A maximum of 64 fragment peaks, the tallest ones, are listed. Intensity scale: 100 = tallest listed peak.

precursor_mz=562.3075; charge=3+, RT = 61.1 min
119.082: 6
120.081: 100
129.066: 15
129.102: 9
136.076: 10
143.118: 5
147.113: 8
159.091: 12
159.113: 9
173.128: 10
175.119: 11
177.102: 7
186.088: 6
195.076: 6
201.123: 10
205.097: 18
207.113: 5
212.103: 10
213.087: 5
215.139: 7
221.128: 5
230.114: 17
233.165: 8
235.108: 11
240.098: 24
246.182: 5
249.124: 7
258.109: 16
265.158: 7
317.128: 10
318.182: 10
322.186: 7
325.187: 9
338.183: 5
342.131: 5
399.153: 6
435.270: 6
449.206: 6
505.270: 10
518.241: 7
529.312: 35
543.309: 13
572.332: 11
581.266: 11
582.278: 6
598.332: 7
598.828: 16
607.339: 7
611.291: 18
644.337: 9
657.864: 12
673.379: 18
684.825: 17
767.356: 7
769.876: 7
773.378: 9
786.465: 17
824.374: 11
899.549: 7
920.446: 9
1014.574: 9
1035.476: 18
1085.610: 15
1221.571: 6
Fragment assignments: 175.119 [y1]; 322.186 [y2]; 435.270 [y3]; 572.332 [y4]; 673.379 [y5]; 786.465 [y6]; 899.549 [y7]; 1014.574 [y8]; 1085.610 [y9]; 543.309 [y9++]; 607.339 [y10++]; 657.864 [y11++]; 258.109 [b2]; 598.332 [y10-H2O++]; 598.828 [y10-NH3++]; 240.098 [b2-H2O]; 230.114 [a2]; 215.139 [int IT]; 120.081 [imm F]
Hits: {"EQITQADILTHIFR": 0.99}
Modifications: none | Elemental formula: C75H121N21O23 | Monoisotopic mass: 1683.8944 Da | Mass error: +3.7 ppm | Cleavages seen: 12 of 13 | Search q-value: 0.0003 | From protein: Uncharacterized protein (PSYICH_LOCUS1579, A0A9P0CEA1) | Species: Psylliodes chrysocephalus | Residues the ladder does not order: E1-Q2

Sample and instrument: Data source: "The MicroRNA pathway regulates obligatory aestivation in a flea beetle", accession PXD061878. Taxon: Psylliodes chrysocephalus. Sample conditions: material: whole body, adult females (pool of 4). The proteins had been digested by trypsin. Tandem mass spectra were obtained on Q Exactive by means of HCD fragmentation.